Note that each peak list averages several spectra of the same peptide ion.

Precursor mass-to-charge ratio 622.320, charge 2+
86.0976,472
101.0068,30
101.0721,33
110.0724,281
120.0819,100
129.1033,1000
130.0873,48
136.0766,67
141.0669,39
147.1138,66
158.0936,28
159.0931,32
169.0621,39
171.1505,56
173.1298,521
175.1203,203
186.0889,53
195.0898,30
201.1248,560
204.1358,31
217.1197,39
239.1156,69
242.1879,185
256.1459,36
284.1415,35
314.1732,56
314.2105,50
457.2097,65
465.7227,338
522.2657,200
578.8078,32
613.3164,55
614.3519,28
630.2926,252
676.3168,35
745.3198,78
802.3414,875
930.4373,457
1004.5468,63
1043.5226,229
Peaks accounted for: 86.0976 (imm(L/I)) | 136.0766 (imm(Y)) | 158.0936 (y1-NH3) | 173.1298 (a2) | 175.1203 (y1) | 201.1248 (b2) | 242.1879 (int. LK) | 314.2105 (b3) | 457.2097 (y7-NH3²⁺) | 465.7227 (y7²⁺) | 522.2657 (y8²⁺) | 578.8078 (y9²⁺) | 613.3164 (prec-H2O²⁺) | 614.3519 (b6) | 630.2926 (y4) | 745.3198 (y5) | 802.3414 (y6) | 930.4373 (y7) | 1043.5226 (y8)
Ranking:
- SLLKGDYYER 99%
Mods: none; Elemental formula: C56H86N14O18; Calculated mass: 1242.6245 Da; Source protein: Lipopolysaccharide core heptose(II) kinase WaaY (waaY, P27240); Position in protein: 75-84; Organism: Escherichia coli

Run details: The analysed material came from Escherichia coli. Precursor fragmentation: HCD.